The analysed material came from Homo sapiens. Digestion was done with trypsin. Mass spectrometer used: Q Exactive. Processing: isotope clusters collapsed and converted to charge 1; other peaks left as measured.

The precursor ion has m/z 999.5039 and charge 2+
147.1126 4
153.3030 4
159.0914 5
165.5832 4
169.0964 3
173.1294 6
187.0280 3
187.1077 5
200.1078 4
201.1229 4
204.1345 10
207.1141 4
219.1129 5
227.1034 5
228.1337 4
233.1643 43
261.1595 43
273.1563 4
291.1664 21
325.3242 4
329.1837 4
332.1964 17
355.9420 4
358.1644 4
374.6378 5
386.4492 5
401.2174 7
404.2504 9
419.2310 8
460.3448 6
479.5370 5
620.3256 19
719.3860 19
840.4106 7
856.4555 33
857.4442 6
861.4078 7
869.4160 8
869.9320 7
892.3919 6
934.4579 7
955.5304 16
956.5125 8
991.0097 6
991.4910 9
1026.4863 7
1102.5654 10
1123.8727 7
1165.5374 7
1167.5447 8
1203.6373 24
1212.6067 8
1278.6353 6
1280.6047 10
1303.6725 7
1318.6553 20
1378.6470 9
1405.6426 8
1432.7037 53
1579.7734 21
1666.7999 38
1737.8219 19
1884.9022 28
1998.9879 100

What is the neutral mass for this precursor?
First m/z − 1.00728, then × 2: 1996.993 Da.

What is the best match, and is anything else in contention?
IFASFNDTFVHVTDLSGK
Posterior probability: 0.99
Close rivals: none in contention

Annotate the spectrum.
- y1, 147.1126
- y2, 204.1345
- y3, 291.1664
- y4, 404.2504
- y6, 620.3256
- y7, 719.3860
- y8, 856.4555
- y9, 955.5304
- y11, 1203.6373
- y12, 1318.6553
- y13, 1432.7037
- y14, 1579.7734
- y15, 1666.7999
- y16, 1737.8219
- y16^2, 869.4160
- y17, 1884.9022
- b2, 261.1595
- b3, 332.1964
- b4, 419.2310
- y2-NH3, 187.1077
- y3-H2O, 273.1563
- y17-NH3^2, 934.4579
- b4-H2O, 401.2174
- a2, 233.1643
- internal VT-CO, 173.1294
- internal VT, 201.1229
- internal FA, 219.1129

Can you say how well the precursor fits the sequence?
Expected m/z 999.5020; deviation +1.9 ppm.

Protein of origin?
Small ribosomal subunit protein uS11 (RPS14, P62263), residues 33 to 50.

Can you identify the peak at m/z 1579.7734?
The peak at m/z 1579.7734 comes from y14, that is, the last 14 residues (FNDTFVHVTDLSGK), charge 1+.

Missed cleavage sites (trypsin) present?
None.